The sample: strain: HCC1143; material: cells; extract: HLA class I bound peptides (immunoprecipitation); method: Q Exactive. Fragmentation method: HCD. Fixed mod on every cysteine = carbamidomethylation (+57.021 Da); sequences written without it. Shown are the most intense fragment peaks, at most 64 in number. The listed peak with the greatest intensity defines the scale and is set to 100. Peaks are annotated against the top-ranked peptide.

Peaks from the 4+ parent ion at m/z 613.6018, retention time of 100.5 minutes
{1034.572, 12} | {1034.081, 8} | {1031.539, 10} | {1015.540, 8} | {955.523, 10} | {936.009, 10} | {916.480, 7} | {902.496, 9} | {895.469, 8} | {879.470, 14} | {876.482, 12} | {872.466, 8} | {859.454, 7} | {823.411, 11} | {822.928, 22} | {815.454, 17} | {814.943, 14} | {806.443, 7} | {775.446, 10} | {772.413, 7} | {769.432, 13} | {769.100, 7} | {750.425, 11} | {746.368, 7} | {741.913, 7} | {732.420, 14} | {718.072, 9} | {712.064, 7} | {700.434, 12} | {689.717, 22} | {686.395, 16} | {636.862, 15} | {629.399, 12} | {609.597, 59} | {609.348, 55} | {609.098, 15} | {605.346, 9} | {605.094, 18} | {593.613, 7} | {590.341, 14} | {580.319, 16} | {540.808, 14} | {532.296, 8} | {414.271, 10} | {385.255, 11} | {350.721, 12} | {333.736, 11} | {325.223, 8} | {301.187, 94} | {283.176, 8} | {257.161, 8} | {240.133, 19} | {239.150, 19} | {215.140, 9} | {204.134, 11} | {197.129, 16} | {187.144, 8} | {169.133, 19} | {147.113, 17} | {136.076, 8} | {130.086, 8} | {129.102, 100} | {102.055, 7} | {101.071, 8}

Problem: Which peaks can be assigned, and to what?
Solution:
y1: 147.113
y2: 204.134
y3: 301.187
y4: 414.271
y6: 629.399
y7: 700.434
y7(2+): 350.721
y9: 902.496
y10: 1031.539
y11(2+): 580.319
y12(2+): 636.862
y13(2+): 686.395
y14(2+): 750.425
y15(2+): 814.943
y16(2+): 879.470
y17(2+): 936.009
y19(2+): 1034.081
y19(3+): 689.717
y20(3+): 732.420
b2: 257.161
b3: 385.255
b9(2+): 540.808
b10(2+): 590.341
b13(2+): 775.446
b15(2+): 876.482
b17(2+): 955.523
b21(3+): 769.100
y1-18: 129.102
y1-17: 130.086
y3-18: 283.176
y14-17(2+): 741.913
b2-18: 239.150
b2-17: 240.133
b9-17(2+): 532.296
precursor-18(4+): 609.098
precursor-17(4+): 609.348
PV-28 internal: 169.133
PV internal: 197.129
KPV internal: 325.223
imm Q: 101.071
imm E: 102.055
precursor-17(4+) isotope: 609.597
b21(3+) isotope: 769.432

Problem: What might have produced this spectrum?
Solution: KQKPVLEEQVIKESDASKIPGK 0.99

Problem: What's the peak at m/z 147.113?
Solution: Peak m/z 147.113 -> y1: the last residue (K), charge 1+.

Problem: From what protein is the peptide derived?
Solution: Kinectin (KTN1, Q86UP2), residues 120 to 141.

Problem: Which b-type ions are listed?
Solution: b2, b3, b9, b10, b13, b15, b17 and b21.